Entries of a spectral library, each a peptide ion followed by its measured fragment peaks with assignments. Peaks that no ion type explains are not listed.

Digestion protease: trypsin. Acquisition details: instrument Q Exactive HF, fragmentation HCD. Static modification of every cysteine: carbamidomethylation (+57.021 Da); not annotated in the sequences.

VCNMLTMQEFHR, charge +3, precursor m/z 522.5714
BEGIN PEAKS
948.43 [999] (y_7)
120.08 [651] (imm F)
716.34 [606] (y_5)
175.12 [585] (y_1)
847.38 [499] (y_6)
1061.51 [495] (y_8)
275.08 [463] (internal-CN)
588.29 [446] (y_4)
459.24 [357] (y_3)
260.10 [353] (b_2)
406.12 [325] (internal-CNM)
104.05 [276] (imm M)
218.09 [267] (internal-NM-CO)
246.09 [192] (internal-NM)
133.04 [184] (imm C(cam))
699.32 [182] (y_5-NH3)
374.15 [181] (b_3)
312.18 [174] (y_2)
359.17 [136] (internal-NML)
1192.55 [135] (y_9)
232.11 [123] (a_2)
424.19 [84] (y_6++)
505.19 [83] (b_4)
258.11 [82] (internal-QE)
350.16 [81] (y_5-NH3++)
110.07 [81] (imm H)
END PEAKS
Estimated probability: 99%

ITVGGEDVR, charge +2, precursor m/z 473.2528
BEGIN PEAKS
632.30 [999] (y_6)
731.37 [961] (y_7)
274.19 [800] (y_2)
187.14 [505] (a_2)
832.41 [456] (y_8)
215.14 [300] (b_2)
197.13 [296] (b_2-H2O)
173.13 [263] (internal-TV-CO)
175.12 [189] (y_1)
575.28 [149] (y_5)
296.20 [81] (b_3-H2O)
201.12 [73] (internal-TV)
129.10 [56] (internal-VG-CO)
389.21 [52] (y_3)
359.12 [34] (internal-GGED)
183.11 [31] (internal-TV-H2O)
157.10 [29] (internal-VG)
257.16 [24] (y_2-NH3)
615.27 [23] (y_6-NH3)
714.34 [23] (y_7-NH3)
814.40 [22] (y_8-H2O)
258.14 [21] (internal-TVG)
366.19 [17] (y_7++)
713.36 [15] (y_7-H2O)
372.19 [15] (y_3-NH3)
END PEAKS
Estimated probability: 99%

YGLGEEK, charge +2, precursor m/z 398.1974
BEGIN PEAKS
136.08 [999] (imm Y)
632.32 [401] (y_6)
462.22 [179] (y_4)
575.30 [119] (y_5)
129.10 [114] (y_1-H2O)
147.11 [114] (y_1)
276.16 [113] (y_2)
258.14 [100] (y_2-H2O)
221.09 [86] (b_2)
193.10 [69] (a_2)
130.09 [66] (y_1-NH3)
187.07 [48] (internal-GE)
143.12 [44] (internal-GL-CO)
316.11 [36] (internal-GEE)
387.19 [30] (y_3-H2O)
228.13 [28] (internal-GLG)
171.11 [23] (internal-GL)
102.06 [21] (imm E)
405.20 [20] (y_3)
159.08 [19] (internal-GE-CO)
300.16 [18] (internal-LGE)
444.21 [17] (y_4-H2O)
357.18 [15] (internal-GLGE)
614.31 [13] (y_6-H2O)
389.68 [13] (parent-NH3++)
END PEAKS
Estimated probability: 99%

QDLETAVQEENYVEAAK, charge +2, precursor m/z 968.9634
BEGIN PEAKS
1180.54 [999] (y_10)
244.09 [889] (b_2)
1279.61 [805] (y_11)
357.18 [779] (b_3)
418.23 [761] (y_4)
1052.49 [683] (y_9)
1350.66 [515] (y_12)
1451.70 [479] (y_13)
1163.52 [444] (y_10-NH3)
960.45 [430] (parent-NH3++)
340.15 [385] (b_3-NH3)
289.19 [367] (y_3)
794.40 [362] (y_7)
486.22 [340] (b_4)
658.30 [310] (b_6)
243.13 [282] (internal-LE)
218.15 [282] (y_2)
468.21 [282] (b_4-H2O)
640.29 [279] (b_6-H2O)
147.11 [274] (y_1)
959.95 [268] (parent-H2O++)
226.08 [265] (b_2-H2O)
339.17 [250] (b_3-H2O)
1162.53 [235] (y_10-H2O)
923.44 [226] (y_8)
570.24 [220] (b_5-NH3)
517.30 [210] (y_5)
680.36 [161] (y_6)
326.17 [156] (internal-LET-H2O)
216.10 [151] (a_2)
101.07 [150] (a_1)
400.22 [149] (y_4-H2O)
469.19 [149] (b_4-NH3)
344.18 [143] (internal-LET)
130.09 [142] (y_1-NH3)
458.22 [124] (a_4)
129.10 [113] (y_1-H2O)
229.12 [108] (internal-DL)
END PEAKS
Estimated probability: 99%

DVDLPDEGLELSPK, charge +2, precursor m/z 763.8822
BEGIN PEAKS
330.13 [999] (b_3)
1084.55 [763] (y_10)
187.11 [743] (a_2)
215.10 [368] (b_2)
201.12 [169] (internal-LS)
542.78 [159] (y_10++)
244.16 [145] (y_2)
147.11 [122] (y_1)
987.49 [115] (y_9)
872.47 [110] (y_8)
129.10 [103] (y_1-H2O)
641.27 [98] (internal-PDEGLE)
331.20 [97] (y_3)
743.42 [84] (y_7)
1312.66 [80] (y_12)
213.09 [70] (internal-PD)
342.13 [62] (internal-PDE)
130.09 [47] (y_1-NH3)
444.28 [45] (y_4)
1066.54 [43] (y_10-H2O)
185.09 [41] (internal-SP)
173.13 [39] (internal-LS-CO)
1197.62 [39] (y_11)
102.06 [39] (imm E)
512.24 [39] (internal-PDEGL)
312.12 [38] (b_3-H2O)
399.15 [36] (internal-PDEG)
533.77 [35] (y_10-H2O++)
443.21 [33] (b_4)
226.16 [32] (y_2-H2O)
171.11 [32] (internal-GL)
229.12 [31] (internal-DL)
END PEAKS
Estimated probability: 99%